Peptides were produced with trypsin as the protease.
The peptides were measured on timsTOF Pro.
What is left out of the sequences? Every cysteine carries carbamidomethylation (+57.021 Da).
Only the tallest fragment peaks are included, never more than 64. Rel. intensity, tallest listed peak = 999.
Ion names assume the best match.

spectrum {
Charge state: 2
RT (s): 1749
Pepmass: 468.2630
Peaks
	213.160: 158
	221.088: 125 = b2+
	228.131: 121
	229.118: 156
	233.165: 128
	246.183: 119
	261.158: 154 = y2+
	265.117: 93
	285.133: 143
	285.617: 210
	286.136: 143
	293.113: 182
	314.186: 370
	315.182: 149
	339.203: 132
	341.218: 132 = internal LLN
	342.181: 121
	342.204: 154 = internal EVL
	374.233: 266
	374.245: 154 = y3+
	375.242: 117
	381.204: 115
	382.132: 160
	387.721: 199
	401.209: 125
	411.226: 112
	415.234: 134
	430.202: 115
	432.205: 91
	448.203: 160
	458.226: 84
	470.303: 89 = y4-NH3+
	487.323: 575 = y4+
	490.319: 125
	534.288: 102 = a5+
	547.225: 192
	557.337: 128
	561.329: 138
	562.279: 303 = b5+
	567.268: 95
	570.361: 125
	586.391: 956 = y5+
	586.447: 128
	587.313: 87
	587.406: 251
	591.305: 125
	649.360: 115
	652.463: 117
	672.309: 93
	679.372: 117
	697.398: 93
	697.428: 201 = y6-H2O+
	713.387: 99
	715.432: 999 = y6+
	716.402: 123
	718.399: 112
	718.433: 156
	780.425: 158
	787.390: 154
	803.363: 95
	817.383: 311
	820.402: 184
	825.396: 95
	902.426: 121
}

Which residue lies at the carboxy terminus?
K (lysine).

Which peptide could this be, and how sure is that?
1. GYEVLLNK | 0.99

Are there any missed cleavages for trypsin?
Missed cleavages: none.

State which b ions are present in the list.
b2 and b5.